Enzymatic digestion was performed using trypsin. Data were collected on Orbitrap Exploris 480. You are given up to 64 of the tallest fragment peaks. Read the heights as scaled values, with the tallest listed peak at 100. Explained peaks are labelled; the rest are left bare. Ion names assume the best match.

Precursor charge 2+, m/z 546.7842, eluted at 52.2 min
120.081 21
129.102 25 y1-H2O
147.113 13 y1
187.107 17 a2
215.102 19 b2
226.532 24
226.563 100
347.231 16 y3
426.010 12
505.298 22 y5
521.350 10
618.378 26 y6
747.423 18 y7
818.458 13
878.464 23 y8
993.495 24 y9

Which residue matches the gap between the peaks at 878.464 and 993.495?
gap=115.031; residue=aspartate (D); residue mass=115.027

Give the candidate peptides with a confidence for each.
1. VDMEIGTLSK (secure, 99%)

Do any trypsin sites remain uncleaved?
No missed sites.

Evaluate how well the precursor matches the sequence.
Error +0.5 ppm vs. calculated m/z 546.7839.

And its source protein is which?
8-amino-7-ketopelargonate synthase (JM64_05520, A0A172T3R1, Fervidobacterium pennivorans), residues 234 to 243; it is shared, with other genes numbering 4.

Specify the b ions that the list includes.
b2.